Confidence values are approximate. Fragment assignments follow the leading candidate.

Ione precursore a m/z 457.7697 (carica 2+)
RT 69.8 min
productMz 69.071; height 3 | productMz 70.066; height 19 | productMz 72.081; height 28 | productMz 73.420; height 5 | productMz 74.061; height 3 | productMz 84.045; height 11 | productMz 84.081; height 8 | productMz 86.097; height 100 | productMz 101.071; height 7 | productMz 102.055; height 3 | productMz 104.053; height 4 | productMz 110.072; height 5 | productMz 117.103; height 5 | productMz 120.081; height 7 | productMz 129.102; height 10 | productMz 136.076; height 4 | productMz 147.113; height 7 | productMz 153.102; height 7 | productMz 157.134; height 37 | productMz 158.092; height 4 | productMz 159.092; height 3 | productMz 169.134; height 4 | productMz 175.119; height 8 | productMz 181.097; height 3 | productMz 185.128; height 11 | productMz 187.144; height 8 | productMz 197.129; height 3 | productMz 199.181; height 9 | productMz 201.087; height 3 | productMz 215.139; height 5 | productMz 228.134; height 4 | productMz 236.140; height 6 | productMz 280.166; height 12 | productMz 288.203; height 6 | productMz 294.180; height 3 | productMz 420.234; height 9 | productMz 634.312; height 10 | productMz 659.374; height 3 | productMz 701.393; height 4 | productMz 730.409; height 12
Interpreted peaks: 84.081 Imm-K-NH3, 86.097 Imm-L/I, 129.102 y1-H2O, 147.113 y1, 157.134 a2, 185.128 b2, 228.134 internal NL, 659.374 y6, 730.409 y7
Proposed sequence: ALADNLGLK (prob. 90%)
PTMs: none
Precursor error: +1.7 ppm
Matched intensity: 48%
Bonds covered: 3 of 8
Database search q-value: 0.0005
Measured neutral mass: 913.525 Da
Stretches of unproven order: A1-L2, D4-L8

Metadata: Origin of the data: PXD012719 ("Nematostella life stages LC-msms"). This one is from Nematostella vectensis. Protein digestion was performed with trypsin. Instrument: Q Exactive; fragmentation: HCD.